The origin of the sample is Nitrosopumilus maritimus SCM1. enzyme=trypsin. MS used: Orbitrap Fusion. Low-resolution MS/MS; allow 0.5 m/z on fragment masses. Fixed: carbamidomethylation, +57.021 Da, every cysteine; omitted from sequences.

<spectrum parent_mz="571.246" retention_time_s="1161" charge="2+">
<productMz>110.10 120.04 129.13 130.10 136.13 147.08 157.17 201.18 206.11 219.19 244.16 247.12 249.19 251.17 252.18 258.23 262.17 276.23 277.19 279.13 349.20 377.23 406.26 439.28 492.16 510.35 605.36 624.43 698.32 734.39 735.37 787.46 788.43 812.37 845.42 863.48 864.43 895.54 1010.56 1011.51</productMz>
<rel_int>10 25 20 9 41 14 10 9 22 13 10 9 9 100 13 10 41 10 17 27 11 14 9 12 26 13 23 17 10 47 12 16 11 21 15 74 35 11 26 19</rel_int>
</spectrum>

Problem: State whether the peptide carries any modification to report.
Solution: No reportable modification.

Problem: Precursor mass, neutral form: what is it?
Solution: Taking the proton mass 1.00728 off the m/z and then multiplying by 2 gives 1140.477 Da.

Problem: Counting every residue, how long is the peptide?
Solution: Its length is 9 residues.

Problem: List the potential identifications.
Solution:
#1 MFEELDDSR | almost certain, 99%

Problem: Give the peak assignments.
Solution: 262.17 [y2] | 377.23 [y3] | 492.16 [y4] | 605.36 [y5] | 734.39 [y6] | 863.48 [y7] | 1010.56 [y8] | 279.13 [b2] | 157.17 [y1-H2O] | 244.16 [y2-H2O] | 845.42 [y7-H2O] | 251.17 [a2] | 120.04 [immonium F] | 735.37 [y6 isotope] | 864.43 [y7 isotope] | 1011.51 [y8 isotope]

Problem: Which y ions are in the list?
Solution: y2, y3, y4, y5, y6, y7 and y8.

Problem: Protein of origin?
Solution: Polysaccharide biosynthesis protein CapD (Nmar_0146, A9A1S5), residues 45 to 53.

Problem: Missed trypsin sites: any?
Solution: There are none.

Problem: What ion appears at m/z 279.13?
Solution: m/z 279.13 is labelled b2, which refers to the first 2 residues (MF), charge 1+.